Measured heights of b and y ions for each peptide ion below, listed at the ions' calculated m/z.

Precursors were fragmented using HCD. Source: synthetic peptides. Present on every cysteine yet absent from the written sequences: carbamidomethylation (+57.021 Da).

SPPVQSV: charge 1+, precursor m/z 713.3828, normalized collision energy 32
118.086 9 y1
185.092 21 b2
282.145 12 b3
333.177 40 y3
381.213 43 b4
432.245 4 y4
509.272 26 b5
529.298 100 y5
596.304 11 b6

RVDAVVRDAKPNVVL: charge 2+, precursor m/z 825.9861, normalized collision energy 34
256.177 7 b2
371.204 100 b3
398.743 3 b7++
442.241 6 b4
456.257 16 b8++
541.334 26 y5
555.823 42 b10++
604.349 4 b11++
640.378 7 b6
661.370 23 b12++
669.429 6 y6
710.905 32 b13++
740.466 24 y7
760.439 51 b14++
796.479 11 b7
855.493 6 y8
911.506 21 b8
982.543 19 b9
1110.638 9 b10
1209.731 5 y11
1280.769 67 y12
1395.795 9 y13
1494.864 9 y14

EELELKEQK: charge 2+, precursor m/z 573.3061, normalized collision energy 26
147.113 59 y1
259.092 94 b2
275.171 56 y2
372.177 21 b3
404.214 29 y3
444.263 100 y7++
501.219 41 b4
508.785 35 y8++
532.309 59 y4
645.393 82 y5
774.436 85 y6
871.441 29 b7
887.520 82 y7

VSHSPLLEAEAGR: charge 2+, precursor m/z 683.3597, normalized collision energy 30
175.119 1 y1
303.178 3 y3
324.167 18 b3
411.199 23 b4
432.220 1 y4
478.264 2 y9++
503.257 6 y5
521.780 3 y10++
590.309 21 y11++
632.300 6 y6
633.826 9 y12++
745.384 6 y7
858.468 4 y8
955.521 100 y9
1042.553 39 y10
1179.612 1 y11

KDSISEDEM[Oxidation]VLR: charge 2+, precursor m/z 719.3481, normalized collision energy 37
175.119 100 y1
244.129 97 b2
288.203 23 y2
331.161 47 b3
387.271 20 y3
444.245 13 b4
534.307 13 y4
660.320 7 b6
663.349 30 y5
775.347 10 b7
778.376 23 y6
904.389 7 b8
907.419 20 y7
994.451 90 y8
1051.425 3 b9
1107.535 17 y9
1194.567 30 y10
1309.594 27 y11

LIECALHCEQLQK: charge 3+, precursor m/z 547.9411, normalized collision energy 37
147.113 100 y1
227.175 59 b2
275.171 40 y2
388.255 27 y3
471.727 52 y7++
516.314 19 y4
528.269 19 y8++
563.787 17 y9++
587.286 4 b5
643.803 36 y10++
645.357 27 y5
708.324 38 y11++
764.866 14 y12++
805.387 82 y6
942.446 100 y7
1055.530 27 y8
1126.567 22 y9
1254.561 8 b10
1286.598 6 y10

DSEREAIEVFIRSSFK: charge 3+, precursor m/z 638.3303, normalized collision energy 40
147.113 41 y1
203.066 6 b2
294.181 12 y2
309.130 5 b5++
332.109 1 b3
344.648 14 b6++
369.219 3 y6++
381.213 3 y3
401.190 3 b7++
442.753 11 y7++
465.712 4 b8++
468.245 8 y4
488.210 13 b4
492.287 13 y8++
515.246 3 b9++
556.809 4 y9++
617.253 28 b5
624.346 18 y5
688.290 100 b6
713.390 2 y12++
723.373 12 b12++
737.430 38 y6
766.889 5 b13++
791.441 5 y13++
801.374 65 b7
810.405 21 b14++
883.939 9 b15++
884.499 77 y7
899.478 2 y15++
930.416 90 b8
983.567 33 y8
1029.485 18 b9
1112.610 19 y9
1176.553 7 b10
1289.637 2 b11

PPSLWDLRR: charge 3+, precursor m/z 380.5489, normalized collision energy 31
175.119 45 y1
222.656 100 y3++
280.169 13 y4++
282.145 3 b3
331.220 1 y2
373.209 10 y5++
395.229 4 b4
429.751 10 y6++
444.304 12 y3
473.267 49 y7++
521.793 99 y8++
559.331 20 y4
696.335 11 b6
745.410 5 y5
858.494 2 y6
945.526 2 y7

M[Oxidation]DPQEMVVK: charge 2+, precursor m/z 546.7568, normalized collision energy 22
147.113 13 y1
246.181 10 y2
263.070 79 b2
345.250 4 y3
360.122 2 b3
415.726 51 y7++
473.239 1 y8++
476.290 7 y4
488.181 2 b4
605.333 7 y5
617.224 4 b5
733.391 4 y6
748.264 3 b6
830.444 100 y7
847.332 6 b7
945.471 6 y8
946.401 7 b8

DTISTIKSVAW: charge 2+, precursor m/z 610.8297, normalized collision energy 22
205.097 75 y1
217.082 22 b2
276.134 47 y2
330.166 15 b3
417.198 14 b4
462.235 2 y4
473.266 1 b9++
502.792 16 y9++
508.785 5 b10++
518.246 2 b5
590.330 20 y5
631.330 9 b6
703.414 25 y6
804.461 31 y7
846.457 5 b8
891.493 100 y8
945.525 31 b9
1004.578 20 y9
1016.562 75 b10

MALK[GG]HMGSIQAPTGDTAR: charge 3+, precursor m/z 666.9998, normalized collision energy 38
175.119 17 y1
203.085 14 b2
246.156 4 y2
316.169 2 b3
347.204 34 y3
359.180 18 y7++
462.231 3 y4
485.733 3 b8++
519.252 22 y5
558.307 2 b4
620.300 38 y6
695.366 8 b5
717.353 100 y7
721.346 3 y14++
769.384 2 b14++
788.390 37 y8
826.406 6 b6
883.428 3 b7
916.448 13 y9
934.476 2 y17++
970.460 9 b8
1029.532 3 y10
1083.544 4 b9
1173.586 5 y12
1211.602 2 b10
1282.640 2 b11
1304.626 2 y13

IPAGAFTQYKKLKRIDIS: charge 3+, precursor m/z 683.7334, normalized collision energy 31
211.144 19 b2
282.181 6 b3
486.814 6 y8++
603.346 11 y5
731.441 6 y6
746.946 11 y12++
820.480 19 y13++
844.525 11 y7
855.999 8 y14++
884.509 81 y15++
916.033 3 b16++
920.028 100 y16++
968.554 50 y17++
972.620 11 y8
1100.715 3 y9

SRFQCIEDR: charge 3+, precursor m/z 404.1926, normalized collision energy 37
175.119 91 y1
244.140 52 b2
260.137 10 b4++
290.146 58 y2
340.153 5 b5++
391.209 32 b3
419.188 100 y3
519.267 66 b4
532.273 33 y4
679.298 14 b5
692.303 11 y5

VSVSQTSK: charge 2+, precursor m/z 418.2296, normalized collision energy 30
147.113 10 y1
187.108 29 b2
234.145 8 y2
335.193 16 y3
463.251 6 y4
550.283 55 y5
649.352 59 y6
736.384 100 y7